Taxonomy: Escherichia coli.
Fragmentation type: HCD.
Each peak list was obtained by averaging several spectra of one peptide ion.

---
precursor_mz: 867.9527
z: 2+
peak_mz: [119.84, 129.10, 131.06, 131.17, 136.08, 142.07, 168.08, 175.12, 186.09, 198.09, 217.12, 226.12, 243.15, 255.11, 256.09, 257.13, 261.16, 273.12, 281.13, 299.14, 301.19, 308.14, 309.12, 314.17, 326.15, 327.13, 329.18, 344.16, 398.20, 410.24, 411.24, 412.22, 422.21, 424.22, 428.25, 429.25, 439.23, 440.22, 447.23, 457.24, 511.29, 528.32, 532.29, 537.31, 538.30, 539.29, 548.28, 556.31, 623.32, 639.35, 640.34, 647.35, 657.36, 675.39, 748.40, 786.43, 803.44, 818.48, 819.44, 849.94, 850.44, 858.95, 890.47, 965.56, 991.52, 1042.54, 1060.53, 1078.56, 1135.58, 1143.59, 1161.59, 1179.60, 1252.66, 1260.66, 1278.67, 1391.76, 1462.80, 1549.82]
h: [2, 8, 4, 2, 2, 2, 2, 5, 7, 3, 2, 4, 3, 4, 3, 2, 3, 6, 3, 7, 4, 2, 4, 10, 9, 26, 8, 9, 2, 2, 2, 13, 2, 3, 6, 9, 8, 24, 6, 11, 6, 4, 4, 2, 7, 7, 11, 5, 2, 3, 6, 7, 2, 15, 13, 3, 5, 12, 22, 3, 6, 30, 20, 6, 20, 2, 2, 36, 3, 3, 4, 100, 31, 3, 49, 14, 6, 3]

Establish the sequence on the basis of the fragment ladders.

The precursor sits at m/z 867.9527 with charge 2+, so the neutral mass is 1733.891 Da.

y series, C-terminal residue first, counted from water plus a proton (19.018):
y1 175.12: +156.10 = R
y? 447.23: +272.11 = a stretch that the mass alone does not identify
y? 548.28: +101.05 = T
y? 647.35: +99.07 = V
y? 748.40: +101.05 = T
y? 819.44: +71.04 = A
y? 890.47: +71.03 = A
y? 991.52: +101.05 = T
y? 1078.56: +87.04 = S
y? 1179.60: +101.04 = T
y? 1278.67: +99.07 = V
y? 1391.76: +113.09 = L/I
y? 1462.80: +71.04 = A
y? 1549.82: +87.02 = S
The whole peptide (MH+) lies 185.08 above the last y ion, matching a gap, perhaps A + N, or G + Q

b ions read from the N-terminal end; the starting point is a proton (1.007):
b2 186.09: +185.08 = a gap, perhaps A + N, or G + Q
b3 273.12: +87.03 = S
b4 344.16: +71.04 = A
b5 457.24: +113.08 = L/I
b6 556.31: +99.07 = V
b7 657.36: +101.05 = T

Result: [185.08]SALVTSTAATVT[272.11]R, incomplete where a mass is shown. L = Leu or Ile.

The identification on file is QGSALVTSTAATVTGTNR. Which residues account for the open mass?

185.08: QG, 185.080 by calculation
272.11: GTN, 272.112 by calculation
The peptide's calculated mass is 1733.891 Da.

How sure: very high
Ions assigned: 175.12 y1 | 447.23 y4 | 548.28 y5 | 647.35 y6 | 748.40 y7 | 819.44 y8 | 890.47 y9 | 991.52 y10 | 1078.56 y11 | 1179.60 y12 | 1278.67 y13 | 1391.76 y14 | 1462.80 y15 | 1549.82 y16 | 186.09 b2 | 273.12 b3 | 344.16 b4 | 457.24 b5 | 556.31 b6 | 657.36 b7 | 1161.59 y12-18 | 1260.66 y13-18 | 168.08 b2-18 | 255.11 b3-18 | 256.09 b3-17 | 326.15 b4-18 | 327.13 b4-17 | 439.23 b5-18 | 440.22 b5-17 | 538.30 b6-18 | 539.29 b6-17 | 639.35 b7-18 | 640.34 b7-17 | 429.25 a5 | 528.32 a6 | 858.95 prec-18(2+) | 329.18 int(GSAL)